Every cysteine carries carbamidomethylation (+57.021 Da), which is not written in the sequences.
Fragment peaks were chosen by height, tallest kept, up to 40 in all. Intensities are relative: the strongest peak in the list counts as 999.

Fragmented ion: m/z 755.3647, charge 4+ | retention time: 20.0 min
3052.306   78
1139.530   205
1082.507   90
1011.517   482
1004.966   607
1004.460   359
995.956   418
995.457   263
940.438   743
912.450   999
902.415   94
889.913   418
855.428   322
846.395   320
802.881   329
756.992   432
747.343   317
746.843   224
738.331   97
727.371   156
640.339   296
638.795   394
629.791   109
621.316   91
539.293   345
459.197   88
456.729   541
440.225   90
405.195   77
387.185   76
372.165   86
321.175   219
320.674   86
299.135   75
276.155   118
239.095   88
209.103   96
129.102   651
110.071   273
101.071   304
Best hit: RGPEVTSQGVQTSSPACKQEKDDKEEK
Assignment confidence: confident
Molecular formula: C122H204N38O49S | Calculated monoisotopic mass: 3017.4360 Da | Precursor mass error: -2.1 ppm | Protein match: Ataxin-2 (ATXN2, Q99700) | Residues: 876-902 | Species: Homo sapiens | Neutral mass: 3017.430 Da
Matched peaks: imm Q at 101.071, y1-H2O at 129.102, y2 at 276.155, b6^2 at 320.674, y3-H2O at 387.185, y3 at 405.195, b4 at 440.225, b9^2 at 456.729, b5 at 539.293, b6 at 640.339, b7 at 727.371, y13^2 at 802.881, y14^2 at 846.395, b8 at 855.428, y15^2 at 889.913, b9 at 912.450, y16^2 at 940.438, y17-H2O^2 at 995.457, y17-NH3^2 at 995.956, y17^2 at 1004.460, y17^2 13C at 1004.966, b10 at 1011.517, y19^2 at 1082.507

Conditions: Species: Homo sapiens. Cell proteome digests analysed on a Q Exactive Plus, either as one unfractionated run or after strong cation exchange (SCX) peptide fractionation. Conditions of this sample: method: strong cation exchange fractionation; extract: strong cation exchange peptide fraction; fraction: SCX fraction X. The peptides result from digestion with trypsin. Fragment ions were generated by HCD.